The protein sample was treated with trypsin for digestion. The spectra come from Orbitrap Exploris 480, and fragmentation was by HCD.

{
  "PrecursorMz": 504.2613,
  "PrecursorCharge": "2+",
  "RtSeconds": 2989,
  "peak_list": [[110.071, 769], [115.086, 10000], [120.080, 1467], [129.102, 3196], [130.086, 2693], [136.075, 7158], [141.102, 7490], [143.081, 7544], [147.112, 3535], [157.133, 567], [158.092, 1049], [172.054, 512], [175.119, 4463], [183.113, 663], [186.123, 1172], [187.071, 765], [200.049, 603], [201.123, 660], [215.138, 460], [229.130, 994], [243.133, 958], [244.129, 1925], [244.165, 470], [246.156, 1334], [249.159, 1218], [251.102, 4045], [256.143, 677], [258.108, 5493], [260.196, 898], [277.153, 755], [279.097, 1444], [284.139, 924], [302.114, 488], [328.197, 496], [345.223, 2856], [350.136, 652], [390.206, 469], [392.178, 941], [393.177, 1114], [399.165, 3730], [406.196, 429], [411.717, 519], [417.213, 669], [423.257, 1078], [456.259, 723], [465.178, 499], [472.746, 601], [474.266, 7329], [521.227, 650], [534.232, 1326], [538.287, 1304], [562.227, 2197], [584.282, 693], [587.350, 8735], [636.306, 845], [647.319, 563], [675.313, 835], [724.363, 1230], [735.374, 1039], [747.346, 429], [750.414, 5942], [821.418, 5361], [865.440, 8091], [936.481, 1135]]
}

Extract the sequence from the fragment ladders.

Since the precursor at m/z 504.2613 has charge 2+, its neutral mass is 1006.508 Da.

Series: y; read from: C-terminus; start: water plus a proton (19.018):
y1 175.119: +156.101 = R
y2 246.156: +71.037 = A
y3 345.223: +99.067 = V
y4 474.266: +129.043 = E
y5 587.350: +113.084 = L/I
y6 750.414: +163.064 = Y
y7 865.440: +115.026 = D
y8 936.481: +71.041 = A
The last y ion falls 71.03 short of MH+, which corresponds to A

b series read N-terminus first; origin at a proton (1.007):
b2 143.081: +142.074 = tentatively A + A
b3 258.108: +115.027 = D

The matching peptide is AADYLEVAR; 1006.508 Da is its calculated mass. The ladders do not distinguish L from I.

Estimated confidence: confident
Peak identities:
115.086 a2
136.075 immonium Y
143.081 b2
158.092 y1-NH3
175.119 y1
187.071 internal-AD
215.138 internal-LE-CO
229.130 y2-NH3
243.133 internal-LE
246.156 y2
249.159 internal-YL-CO
251.102 internal-DY-CO
258.108 b3
277.153 internal-YL
279.097 internal-DY
328.197 y3-NH3
345.223 y3
350.136 internal-ADY
392.178 internal-DYL
406.196 internal-YLE
456.259 y4-H2O
474.266 y4
521.227 internal-DYLE
587.350 y5
750.414 y6
865.440 y7
936.481 y8